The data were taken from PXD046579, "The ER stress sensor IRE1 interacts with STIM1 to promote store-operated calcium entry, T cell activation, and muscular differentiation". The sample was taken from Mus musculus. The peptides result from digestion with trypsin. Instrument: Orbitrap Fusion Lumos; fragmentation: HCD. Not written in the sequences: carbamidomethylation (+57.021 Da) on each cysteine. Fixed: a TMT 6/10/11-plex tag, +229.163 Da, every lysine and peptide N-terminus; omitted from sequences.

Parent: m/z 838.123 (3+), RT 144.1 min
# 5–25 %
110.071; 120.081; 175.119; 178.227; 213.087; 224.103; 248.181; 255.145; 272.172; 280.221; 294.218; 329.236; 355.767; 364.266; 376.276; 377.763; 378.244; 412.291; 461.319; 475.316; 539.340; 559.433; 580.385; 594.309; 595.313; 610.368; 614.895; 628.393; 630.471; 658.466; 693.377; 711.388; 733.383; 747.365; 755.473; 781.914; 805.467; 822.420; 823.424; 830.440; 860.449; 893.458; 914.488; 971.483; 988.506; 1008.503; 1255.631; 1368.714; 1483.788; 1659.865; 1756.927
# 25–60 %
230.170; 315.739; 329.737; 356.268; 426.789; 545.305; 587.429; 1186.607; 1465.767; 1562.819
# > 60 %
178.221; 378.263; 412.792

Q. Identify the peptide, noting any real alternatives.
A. KAPPPPIS(+79.97)PTQLSDVSSPR (secure)

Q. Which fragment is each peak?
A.
* 175.12 = y1
* 230.17 = cleaved tag
* 255.15 = y2-17
* 272.17 = y2
* 294.22 = b1^2
* 329.74 = b2^2
* 378.26 = b3^2
* 426.79 = b4^2
* 475.32 = b5^2
* 545.31 = y5
* 559.43 = a1
* 580.39 = b7^2
* 587.43 = b1
* 614.90 = b8-98^2
* 630.47 = a2
* 658.47 = b2
* 733.38 = y14-98^2
* 747.37 = y7
* 781.91 = y15-98^2
* 805.47 = precursor-98^3
* 830.44 = y16-98^2
* 860.45 = y8
* 914.49 = y18-98^2
* 971.48 = y9-17
* 988.51 = y9
* 1186.61 = y11
* 1255.63 = y12-98
* 1368.71 = y13-98
* 1465.77 = y14-98
* 1562.82 = y15-98
* 1659.87 = y16-98
* 1756.93 = y17-98

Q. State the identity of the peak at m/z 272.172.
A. You are looking at y2 at m/z 272.172, which corresponds to the last 2 residues (PR), charge 1+.

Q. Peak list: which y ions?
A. y1, y2, y5, y7, y8, y9 and y11.

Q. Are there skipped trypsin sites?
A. 1, on the C-terminal side of K1.